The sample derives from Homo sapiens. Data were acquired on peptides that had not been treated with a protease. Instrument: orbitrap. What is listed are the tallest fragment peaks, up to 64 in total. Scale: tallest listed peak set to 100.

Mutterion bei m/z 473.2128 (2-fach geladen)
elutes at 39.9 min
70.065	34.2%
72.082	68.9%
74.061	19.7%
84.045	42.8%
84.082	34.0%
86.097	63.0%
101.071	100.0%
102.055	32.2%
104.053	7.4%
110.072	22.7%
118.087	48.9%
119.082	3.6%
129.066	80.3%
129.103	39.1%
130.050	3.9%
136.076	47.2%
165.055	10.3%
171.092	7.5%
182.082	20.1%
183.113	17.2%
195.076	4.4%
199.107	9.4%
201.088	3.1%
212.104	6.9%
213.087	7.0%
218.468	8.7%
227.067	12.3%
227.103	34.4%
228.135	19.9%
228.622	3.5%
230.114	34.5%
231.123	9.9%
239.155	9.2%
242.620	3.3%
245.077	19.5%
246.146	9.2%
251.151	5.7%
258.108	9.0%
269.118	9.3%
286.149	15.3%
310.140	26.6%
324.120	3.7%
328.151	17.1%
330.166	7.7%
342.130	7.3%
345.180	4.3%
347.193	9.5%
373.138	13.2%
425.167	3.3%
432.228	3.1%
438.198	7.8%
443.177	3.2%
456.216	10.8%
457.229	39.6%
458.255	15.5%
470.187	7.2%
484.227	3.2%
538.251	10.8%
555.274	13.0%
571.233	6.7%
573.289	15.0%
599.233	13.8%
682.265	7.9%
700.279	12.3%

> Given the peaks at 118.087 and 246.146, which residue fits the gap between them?
Gap 128.059: glutamine (Q), residue mass 128.059.

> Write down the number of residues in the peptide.
The peptide is 9 residues long.

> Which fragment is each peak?
101.071 -> a2, 129.066 -> b2, 72.082 -> imm V, 118.087 -> y1, 84.045 -> imm E-H2O, 230.114 -> a3, 227.103 -> internal-PE, 70.065 -> imm P, 102.055 -> imm E, 310.140 -> internal-PET-H2O, 228.135 -> y2-H2O, 74.061 -> imm T, 245.077 -> internal-ED, 328.151 -> internal-PET, 573.289 -> y5, 599.233 -> b6, 373.138 -> b4, 555.274 -> y5-H2O, 700.279 -> b7, 227.067 -> internal-ED-H2O, 347.193 -> y3, 199.107 -> internal-PE-CO, 246.146 -> y2, 258.108 -> b3, 682.265 -> b7-H2O, 330.166 -> y3-NH3, 342.130 -> internal-EDP, 470.187 -> b5, 213.087 -> internal-DP, 571.233 -> a6, 324.120 -> internal-EDP-H2O, 443.177 -> internal-DPET, 201.088 -> internal-AE

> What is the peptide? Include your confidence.
1) GAEDPETQV, probability 0.99

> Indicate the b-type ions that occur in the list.
b2, b3, b4, b5, b6 and b7.

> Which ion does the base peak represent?
At m/z 101.071 the ion is a2, which denotes the first 2 residues (GA), charge 1+, minus CO.

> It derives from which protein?
Talin-1 (TLN1, Q9Y490), residues 2070 to 2078.